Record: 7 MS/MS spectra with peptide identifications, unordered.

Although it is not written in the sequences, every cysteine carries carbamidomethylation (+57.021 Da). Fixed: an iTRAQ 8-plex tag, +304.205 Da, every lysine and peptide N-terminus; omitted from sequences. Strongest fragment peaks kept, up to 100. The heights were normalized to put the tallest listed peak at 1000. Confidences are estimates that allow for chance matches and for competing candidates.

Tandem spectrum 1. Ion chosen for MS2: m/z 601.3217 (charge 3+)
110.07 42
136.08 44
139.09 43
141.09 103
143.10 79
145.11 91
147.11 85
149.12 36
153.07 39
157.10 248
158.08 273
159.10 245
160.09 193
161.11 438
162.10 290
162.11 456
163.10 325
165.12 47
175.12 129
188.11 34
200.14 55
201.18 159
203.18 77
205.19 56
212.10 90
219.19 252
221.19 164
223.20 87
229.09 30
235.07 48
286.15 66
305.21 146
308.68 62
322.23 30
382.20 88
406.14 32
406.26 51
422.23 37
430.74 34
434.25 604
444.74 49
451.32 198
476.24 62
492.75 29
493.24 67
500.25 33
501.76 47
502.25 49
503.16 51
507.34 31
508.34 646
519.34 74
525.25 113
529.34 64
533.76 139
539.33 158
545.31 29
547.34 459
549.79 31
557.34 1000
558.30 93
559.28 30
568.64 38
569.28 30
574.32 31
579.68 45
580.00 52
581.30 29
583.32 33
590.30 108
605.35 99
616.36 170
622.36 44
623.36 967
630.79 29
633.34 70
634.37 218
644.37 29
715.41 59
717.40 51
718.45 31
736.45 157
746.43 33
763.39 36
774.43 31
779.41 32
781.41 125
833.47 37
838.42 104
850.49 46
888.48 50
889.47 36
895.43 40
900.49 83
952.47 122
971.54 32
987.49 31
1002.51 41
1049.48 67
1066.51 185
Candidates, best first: {"EISM(ox)GNNLDGK": "99%"}
Modifications: oxidation on M4
Elemental formula: C61[13C]14H128N20[15N]2O26S
Precursor mass error: -3.8 ppm
What each peak is:
305.21  whole tag
406.14  int. SM(ox)GN
406.26  a(1)
434.25  b(1)
451.32  y(1)
508.34  y(2)
519.34  a(2)
547.34  b(2)
605.35  y(3)-H2O
616.36  b(3)-H2O
623.36  y(3)
634.37  b(3)
736.45  y(4)
763.39  b(4)-H2O
781.41  b(4)
833.47  y(5)-NH3
838.42  b(5)
850.49  y(5)
952.47  b(6)
1002.51  b(7)-CH4SO
1049.48  b(7)-NH3
1066.51  b(7)

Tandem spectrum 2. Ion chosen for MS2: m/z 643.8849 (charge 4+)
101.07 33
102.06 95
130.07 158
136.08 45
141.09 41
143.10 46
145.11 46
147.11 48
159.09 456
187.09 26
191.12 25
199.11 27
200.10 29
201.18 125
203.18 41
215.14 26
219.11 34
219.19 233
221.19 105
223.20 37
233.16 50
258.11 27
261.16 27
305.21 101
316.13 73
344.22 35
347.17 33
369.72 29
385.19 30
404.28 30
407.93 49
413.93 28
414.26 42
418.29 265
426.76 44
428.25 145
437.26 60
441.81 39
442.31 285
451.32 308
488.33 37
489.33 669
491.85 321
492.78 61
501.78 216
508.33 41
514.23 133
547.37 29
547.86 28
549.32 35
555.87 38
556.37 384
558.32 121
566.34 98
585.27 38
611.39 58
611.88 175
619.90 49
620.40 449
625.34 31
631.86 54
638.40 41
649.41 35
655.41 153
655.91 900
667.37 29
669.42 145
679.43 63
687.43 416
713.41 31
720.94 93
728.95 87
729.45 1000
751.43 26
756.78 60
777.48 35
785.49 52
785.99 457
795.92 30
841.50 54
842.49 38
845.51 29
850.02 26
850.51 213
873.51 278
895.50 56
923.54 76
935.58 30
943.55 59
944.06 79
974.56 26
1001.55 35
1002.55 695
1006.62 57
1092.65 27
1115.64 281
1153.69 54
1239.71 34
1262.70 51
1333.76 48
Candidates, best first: {"LAPTWELFAQEVKK": "99%"}
Modifications: only the fixed ones
Elemental formula: C100[13C]21H194N27[15N]3O30
Precursor mass error: -3.4 ppm
What each peak is:
101.07  imm Q
102.06  imm E
159.09  imm W
191.12  int. FA-CO
199.11  int. PT
200.10  int. AQ
219.11  int. FA
233.16  int. LF-CO
258.11  int. QE
261.16  int. LF
305.21  whole tag
316.13  int. WE
347.17  int. FAQ
385.19  int. PTW
413.93  y(5)^3
418.29  b(1)
442.31  y(2)^2
451.32  y(1)
489.33  b(2)
491.85  y(3)^2
514.23  int. PTWE
547.37  y(4)-H2O^2
547.86  y(4)-NH3^2
556.37  y(4)^2
611.39  y(5)-H2O^2
611.88  y(5)-NH3^2
620.40  y(5)^2
655.91  y(6)^2
669.42  b(4)-H2O
687.43  b(4)
720.94  y(7)-NH3^2
729.45  y(7)^2
777.48  y(8)-NH3^2
785.99  y(8)^2
841.50  y(9)-H2O^2
845.51  a(5)
850.51  y(9)^2
873.51  b(5)
943.55  y(10)^2
944.06  y(10)^2 iso1
974.56  a(6)
1002.55  b(6)
1115.64  b(7)
1262.70  b(8)
1333.76  b(9)

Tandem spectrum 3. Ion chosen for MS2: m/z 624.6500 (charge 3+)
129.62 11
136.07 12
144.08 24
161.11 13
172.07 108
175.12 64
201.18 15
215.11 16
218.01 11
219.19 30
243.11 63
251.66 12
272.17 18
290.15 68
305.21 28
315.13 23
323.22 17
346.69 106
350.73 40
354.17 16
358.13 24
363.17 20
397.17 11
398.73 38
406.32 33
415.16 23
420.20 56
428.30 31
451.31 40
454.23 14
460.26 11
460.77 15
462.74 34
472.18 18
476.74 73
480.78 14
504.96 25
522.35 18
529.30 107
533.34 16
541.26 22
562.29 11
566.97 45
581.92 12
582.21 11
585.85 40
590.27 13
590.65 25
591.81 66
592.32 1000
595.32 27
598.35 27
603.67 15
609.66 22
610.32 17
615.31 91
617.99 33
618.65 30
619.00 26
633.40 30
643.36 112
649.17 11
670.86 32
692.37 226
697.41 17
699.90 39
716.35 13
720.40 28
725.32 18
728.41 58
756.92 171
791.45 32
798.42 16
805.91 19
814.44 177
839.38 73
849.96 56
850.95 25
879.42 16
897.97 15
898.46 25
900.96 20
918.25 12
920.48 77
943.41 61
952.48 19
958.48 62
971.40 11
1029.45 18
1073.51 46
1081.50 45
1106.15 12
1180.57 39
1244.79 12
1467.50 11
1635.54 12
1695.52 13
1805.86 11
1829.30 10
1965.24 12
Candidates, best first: {"GDTM(ox)NIEVPPPEPR": "99%"}
Modifications: oxidation on M4
Elemental formula: C73[13C]7H130N21[15N]O27S
Precursor mass error: -6.4 ppm
What each peak is:
175.12  y(1)
272.17  y(2)
305.21  whole tag
346.69  y(6)^2
595.32  y(5)
618.65  precursor-H2O^3
692.37  y(6)
791.45  y(7)
839.38  b(5)
920.48  y(8)
952.48  b(6)
1081.50  b(7)
1180.57  b(8)

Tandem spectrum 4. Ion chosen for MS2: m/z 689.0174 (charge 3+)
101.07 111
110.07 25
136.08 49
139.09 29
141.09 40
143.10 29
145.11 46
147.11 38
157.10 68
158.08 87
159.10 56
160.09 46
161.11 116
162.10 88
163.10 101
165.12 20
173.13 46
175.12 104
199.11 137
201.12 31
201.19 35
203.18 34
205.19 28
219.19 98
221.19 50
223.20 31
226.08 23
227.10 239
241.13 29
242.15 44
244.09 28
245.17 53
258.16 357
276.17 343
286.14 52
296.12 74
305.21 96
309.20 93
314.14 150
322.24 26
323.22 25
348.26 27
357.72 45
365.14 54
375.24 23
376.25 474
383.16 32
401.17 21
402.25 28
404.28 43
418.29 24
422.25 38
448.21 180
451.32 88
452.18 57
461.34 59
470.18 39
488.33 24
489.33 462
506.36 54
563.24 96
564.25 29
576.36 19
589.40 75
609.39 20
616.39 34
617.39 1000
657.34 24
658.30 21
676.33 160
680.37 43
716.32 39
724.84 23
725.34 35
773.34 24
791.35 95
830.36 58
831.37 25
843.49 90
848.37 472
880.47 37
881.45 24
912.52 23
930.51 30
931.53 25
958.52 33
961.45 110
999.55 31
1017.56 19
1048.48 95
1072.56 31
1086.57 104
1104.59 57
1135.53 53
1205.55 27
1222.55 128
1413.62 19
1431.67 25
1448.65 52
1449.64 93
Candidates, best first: {"AIQPESSSLGDLDGDTR": "99%"}
Modifications: only the fixed ones
Elemental formula: C78[13C]7H141N24[15N]O34
Precursor mass error: +1.2 ppm
What each peak is:
101.07  imm Q
173.13  int. SL-CO
175.12  y(1)
199.11  int. PE-CO
201.12  int. SL
227.10  int. PE
242.15  int. IQ
258.16  y(2)-H2O
276.17  y(2)
286.14  int. LGD
296.12  int. PES-H2O
314.14  int. PES
348.26  a(1)
376.25  b(1)
401.17  int. PESS
448.21  y(4)
461.34  a(2)
489.33  b(2)
563.24  y(5)
589.40  a(3)
617.39  b(3)
658.30  y(6)-H2O
676.33  y(6)
716.32  y(14)-NH3^2
724.84  y(14)^2
725.34  y(14)^2 iso1
773.34  y(7)-H2O
791.35  y(7)
830.36  y(8)-H2O
843.49  b(5)
848.37  y(8)
912.52  b(6)-H2O
930.51  b(6)
961.45  y(9)
999.55  b(7)-H2O
1017.56  b(7)
1048.48  y(10)
1086.57  b(8)-H2O
1104.59  b(8)
1135.53  y(11)
1222.55  y(12)
1448.65  y(14)

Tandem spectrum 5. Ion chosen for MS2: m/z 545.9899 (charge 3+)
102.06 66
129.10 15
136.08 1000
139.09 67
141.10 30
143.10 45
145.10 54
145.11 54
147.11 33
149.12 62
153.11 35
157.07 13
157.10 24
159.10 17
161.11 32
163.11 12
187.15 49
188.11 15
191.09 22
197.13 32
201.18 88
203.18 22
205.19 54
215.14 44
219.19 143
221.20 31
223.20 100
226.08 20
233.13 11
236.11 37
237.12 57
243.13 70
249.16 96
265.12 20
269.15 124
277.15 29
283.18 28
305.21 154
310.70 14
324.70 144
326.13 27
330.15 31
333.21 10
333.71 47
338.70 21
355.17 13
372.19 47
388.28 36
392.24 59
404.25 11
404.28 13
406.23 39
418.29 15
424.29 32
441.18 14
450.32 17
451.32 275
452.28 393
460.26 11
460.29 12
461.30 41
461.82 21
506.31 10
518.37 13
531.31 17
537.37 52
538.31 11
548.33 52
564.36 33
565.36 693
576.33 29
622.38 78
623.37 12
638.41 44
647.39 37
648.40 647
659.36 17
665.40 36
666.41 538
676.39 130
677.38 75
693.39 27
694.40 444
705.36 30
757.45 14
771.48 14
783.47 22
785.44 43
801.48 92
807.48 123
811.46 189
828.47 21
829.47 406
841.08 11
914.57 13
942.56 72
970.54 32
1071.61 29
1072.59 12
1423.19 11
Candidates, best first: {"FLTYIENK": "99%"}
Modifications: only the fixed ones
Elemental formula: C63[13C]14H122N16[15N]2O20
Precursor mass error: -0.9 ppm
What each peak is:
102.06  imm E
136.08  imm Y
197.13  int. LT-H2O
215.14  int. LT
237.12  int. TY-CO
243.13  int. IE
249.16  int. YI-CO
265.12  int. TY
277.15  int. YI
283.18  y(2)^2
305.21  whole tag
338.70  y(3)-H2O^2
424.29  a(1)
451.32  y(1)
452.28  b(1)
537.37  a(2)
548.33  y(2)-NH3
565.36  b(2)
638.41  a(3)
648.40  b(3)-H2O
666.41  b(3)
676.39  y(3)-H2O
677.38  y(3)-NH3
694.40  y(3)
801.48  a(4)
807.48  y(4)
811.46  b(4)-H2O
829.47  b(4)
914.57  a(5)
942.56  b(5)
970.54  y(5)
1071.61  b(6)

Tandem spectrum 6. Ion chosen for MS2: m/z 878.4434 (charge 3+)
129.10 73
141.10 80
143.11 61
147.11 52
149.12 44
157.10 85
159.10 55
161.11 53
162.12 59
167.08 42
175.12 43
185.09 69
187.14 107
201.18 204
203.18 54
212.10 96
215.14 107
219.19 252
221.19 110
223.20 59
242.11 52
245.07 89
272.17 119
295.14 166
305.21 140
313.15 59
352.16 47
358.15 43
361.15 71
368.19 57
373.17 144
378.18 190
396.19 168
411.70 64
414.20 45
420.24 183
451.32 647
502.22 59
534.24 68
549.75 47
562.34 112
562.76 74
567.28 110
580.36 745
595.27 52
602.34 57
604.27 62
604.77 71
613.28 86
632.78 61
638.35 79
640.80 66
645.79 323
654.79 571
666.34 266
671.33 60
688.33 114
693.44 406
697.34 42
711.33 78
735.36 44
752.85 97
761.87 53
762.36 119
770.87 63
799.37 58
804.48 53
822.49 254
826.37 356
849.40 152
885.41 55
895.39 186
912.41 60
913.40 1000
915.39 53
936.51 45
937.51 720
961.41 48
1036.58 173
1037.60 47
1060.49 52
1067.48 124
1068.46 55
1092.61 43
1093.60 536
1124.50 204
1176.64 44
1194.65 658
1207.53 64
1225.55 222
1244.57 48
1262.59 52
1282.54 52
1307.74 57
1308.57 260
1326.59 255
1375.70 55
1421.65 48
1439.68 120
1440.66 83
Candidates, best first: {"DM(ox)VCSPGGTTITGVDELEK": "99%"}
Modifications: oxidation on M2
Elemental formula: C96[13C]14H185N27[15N]2O40S2
Precursor mass error: -3.9 ppm
What each peak is:
129.10  int. GV-CO
157.10  int. GV
185.09  int. SP
187.14  int. TI-CO
212.10  int. PGG
215.14  int. TI
242.11  int. SPG
245.07  int. DE
305.21  whole tag
373.17  int. TGVD
414.20  int. PGGTT
420.24  b(1)
451.32  y(1)
562.34  y(2)-H2O
567.28  b(2)
580.36  y(2)
602.34  b(3)-CH4SO
638.35  a(3)
666.34  b(3)
693.44  y(3)
804.48  y(4)-H2O
822.49  y(4)
826.37  b(4)
849.40  b(5)-CH4SO
885.41  a(5)
895.39  b(5)-H2O
913.40  b(5)
937.51  y(5)
1036.58  y(6)
1067.48  b(7)
1093.60  y(7)
1124.50  b(8)
1176.64  y(8)-H2O
1194.65  y(8)
1207.53  b(9)-H2O
1225.55  b(9)
1262.59  b(10)-CH4SO
1307.74  y(9)
1308.57  b(10)-H2O
1326.59  b(10)
1421.65  b(11)-H2O
1439.68  b(11)

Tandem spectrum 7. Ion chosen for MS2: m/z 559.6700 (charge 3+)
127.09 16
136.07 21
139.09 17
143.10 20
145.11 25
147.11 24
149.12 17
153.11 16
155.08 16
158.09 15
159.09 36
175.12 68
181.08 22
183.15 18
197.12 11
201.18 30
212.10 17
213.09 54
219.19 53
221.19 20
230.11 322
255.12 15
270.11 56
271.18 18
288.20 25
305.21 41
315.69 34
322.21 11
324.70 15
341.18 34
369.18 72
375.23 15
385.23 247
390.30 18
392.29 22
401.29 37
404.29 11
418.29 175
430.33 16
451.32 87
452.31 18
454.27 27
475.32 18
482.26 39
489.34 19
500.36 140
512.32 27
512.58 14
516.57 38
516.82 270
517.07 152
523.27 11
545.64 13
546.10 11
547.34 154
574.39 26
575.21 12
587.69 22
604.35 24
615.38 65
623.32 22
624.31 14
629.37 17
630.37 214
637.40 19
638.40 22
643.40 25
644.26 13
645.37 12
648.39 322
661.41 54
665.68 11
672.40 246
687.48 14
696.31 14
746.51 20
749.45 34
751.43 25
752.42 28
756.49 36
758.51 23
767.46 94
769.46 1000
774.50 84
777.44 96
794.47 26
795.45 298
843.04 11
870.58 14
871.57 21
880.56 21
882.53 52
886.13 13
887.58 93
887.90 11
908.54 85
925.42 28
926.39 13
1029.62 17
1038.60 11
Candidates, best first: {"LETFLPGDVIIR": "99%"}
Modifications: only the fixed ones
Elemental formula: C71[13C]7H129N18[15N]O21
Precursor mass error: +3.9 ppm
What each peak is:
127.09  int. PG-CO
155.08  int. PG
175.12  y(1)
270.11  int. PGD
271.18  y(2)-NH3
288.20  y(2)
369.18  int. PGDV
385.23  y(7)^2
390.30  a(1)
401.29  y(3)
418.29  b(1)
482.26  int. PGDVI
500.36  y(4)
547.34  b(2)
615.38  y(5)
630.37  b(3)-H2O
648.39  b(3)
672.40  y(6)
752.42  y(7)-NH3
767.46  a(4)
769.46  y(7)
777.44  b(4)-H2O
795.45  b(4)
882.53  y(8)
908.54  b(5)
1029.62  y(9)

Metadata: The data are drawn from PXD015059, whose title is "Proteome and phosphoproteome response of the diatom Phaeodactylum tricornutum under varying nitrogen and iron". Organism of origin: Phaeodactylum tricornutum. Digest: trypsin. The spectra were recorded on LTQ Orbitrap Velos.